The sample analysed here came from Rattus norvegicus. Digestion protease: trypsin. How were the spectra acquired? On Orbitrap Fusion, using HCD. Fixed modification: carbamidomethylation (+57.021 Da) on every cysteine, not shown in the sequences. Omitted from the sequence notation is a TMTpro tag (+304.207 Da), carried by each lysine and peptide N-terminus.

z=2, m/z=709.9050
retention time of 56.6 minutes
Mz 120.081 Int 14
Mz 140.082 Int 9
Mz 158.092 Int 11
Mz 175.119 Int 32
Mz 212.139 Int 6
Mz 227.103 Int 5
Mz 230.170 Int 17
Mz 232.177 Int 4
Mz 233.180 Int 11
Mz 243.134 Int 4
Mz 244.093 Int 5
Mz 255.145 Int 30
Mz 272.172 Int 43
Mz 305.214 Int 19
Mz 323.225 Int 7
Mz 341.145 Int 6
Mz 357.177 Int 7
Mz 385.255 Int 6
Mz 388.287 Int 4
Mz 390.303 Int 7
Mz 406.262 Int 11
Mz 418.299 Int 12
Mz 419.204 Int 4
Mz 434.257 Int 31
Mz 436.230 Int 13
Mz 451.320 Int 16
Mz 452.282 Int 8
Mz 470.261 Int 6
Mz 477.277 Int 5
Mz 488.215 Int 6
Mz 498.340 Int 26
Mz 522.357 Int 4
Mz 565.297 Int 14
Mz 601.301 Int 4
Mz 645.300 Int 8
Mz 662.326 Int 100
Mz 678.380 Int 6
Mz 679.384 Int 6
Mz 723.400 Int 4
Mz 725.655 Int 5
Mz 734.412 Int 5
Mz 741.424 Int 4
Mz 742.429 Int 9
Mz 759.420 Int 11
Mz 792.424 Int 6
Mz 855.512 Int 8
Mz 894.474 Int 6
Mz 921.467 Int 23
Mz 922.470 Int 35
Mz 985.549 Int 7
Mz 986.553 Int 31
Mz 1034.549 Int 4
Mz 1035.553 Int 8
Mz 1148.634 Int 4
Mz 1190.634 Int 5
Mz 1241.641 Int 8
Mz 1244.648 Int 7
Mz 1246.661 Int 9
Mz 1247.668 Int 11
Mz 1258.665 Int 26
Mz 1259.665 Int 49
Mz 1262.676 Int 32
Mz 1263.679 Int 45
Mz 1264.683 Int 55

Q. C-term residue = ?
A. Arginine, i.e. R.

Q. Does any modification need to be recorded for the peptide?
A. No, nothing to report.

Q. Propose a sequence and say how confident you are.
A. EMLGGEIIPR
Conf.: 99%

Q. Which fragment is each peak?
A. 158.092 -> y1-NH3, 175.119 -> y1, 244.093 -> internal GGE, 255.145 -> y2-NH3, 272.172 -> y2, 305.214 -> whole tag, 357.177 -> internal LGGE, 385.255 -> y3, 406.262 -> a1, 434.257 -> b1, 498.340 -> y4, 565.297 -> b2, 678.380 -> b3, 741.424 -> y7, 792.424 -> b5, 921.467 -> b6, 985.549 -> y9, 1034.549 -> b7

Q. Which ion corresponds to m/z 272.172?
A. m/z 272.172 corresponds to y2, i.e. the last 2 residues (PR), charge 1+.

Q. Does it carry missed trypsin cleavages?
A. None.